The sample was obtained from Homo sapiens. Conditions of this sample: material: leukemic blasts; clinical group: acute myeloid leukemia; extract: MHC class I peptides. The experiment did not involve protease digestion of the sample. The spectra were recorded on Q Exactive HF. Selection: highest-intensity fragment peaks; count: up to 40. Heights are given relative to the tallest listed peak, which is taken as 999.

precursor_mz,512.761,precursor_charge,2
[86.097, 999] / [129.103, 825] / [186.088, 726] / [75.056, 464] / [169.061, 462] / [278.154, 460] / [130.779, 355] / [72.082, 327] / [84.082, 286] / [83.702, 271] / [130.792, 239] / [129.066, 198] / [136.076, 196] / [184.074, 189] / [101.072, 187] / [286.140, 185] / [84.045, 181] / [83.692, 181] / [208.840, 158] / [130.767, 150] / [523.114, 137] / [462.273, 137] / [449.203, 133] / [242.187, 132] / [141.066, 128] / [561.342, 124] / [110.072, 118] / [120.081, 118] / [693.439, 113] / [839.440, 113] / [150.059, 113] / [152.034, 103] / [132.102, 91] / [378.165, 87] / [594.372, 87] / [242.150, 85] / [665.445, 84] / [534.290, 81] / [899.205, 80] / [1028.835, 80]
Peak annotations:
  150.059 y1 +M
  278.154 y2 +K
  462.273 y4 +AI
  561.342 y5 +V
  839.440 y7 +YD
  186.088 b2 +GQ
  169.061 b2-NH3
  286.140 int. DVA
  378.165 int. YDV
  449.203 int. YDVA
  72.082 Imm-V
  84.045 Imm-Q-NH3
  84.082 Imm-K-NH3
  86.097 Imm-L/I
  101.072 Imm-Q
  136.076 Imm-Y
Proposed sequence: GQYDVAIKM (99%)
PTMs: none | Theoretical neutral mass: 1023.5059 Da | Intensity explained: 51% | Bonds covered: 5 of 8